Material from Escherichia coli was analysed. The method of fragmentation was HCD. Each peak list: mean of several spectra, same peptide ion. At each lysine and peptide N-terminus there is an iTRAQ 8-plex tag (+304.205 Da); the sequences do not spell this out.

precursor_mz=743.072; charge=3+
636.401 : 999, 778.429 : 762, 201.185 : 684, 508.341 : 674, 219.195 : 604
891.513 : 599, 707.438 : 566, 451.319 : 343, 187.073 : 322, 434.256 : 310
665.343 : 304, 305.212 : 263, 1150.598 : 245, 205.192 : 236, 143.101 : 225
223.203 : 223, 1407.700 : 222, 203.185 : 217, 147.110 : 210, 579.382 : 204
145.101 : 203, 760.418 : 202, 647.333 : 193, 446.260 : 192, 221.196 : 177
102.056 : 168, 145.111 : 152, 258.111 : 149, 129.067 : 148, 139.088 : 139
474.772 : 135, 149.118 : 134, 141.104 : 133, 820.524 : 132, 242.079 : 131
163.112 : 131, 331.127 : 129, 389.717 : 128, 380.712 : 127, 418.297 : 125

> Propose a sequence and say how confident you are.
1) EGSSLLGSDAGELAGAGK, probability 0.99

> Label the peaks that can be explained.
y1 at 451.32, y2 at 508.34, y3 at 579.38, y4 at 636.40, y5 at 707.44, y6 at 820.52, b1 at 434.26, b4 at 665.34, b5 at 778.43, b6 at 891.51, b9 at 1150.60, b12 at 1407.70, b4-18 at 647.33, b5-18 at 760.42, int AG at 129.07, int DA at 187.07, int AGE at 258.11, int GSDA at 331.13, immonium E at 102.06, cleaved tag at 305.21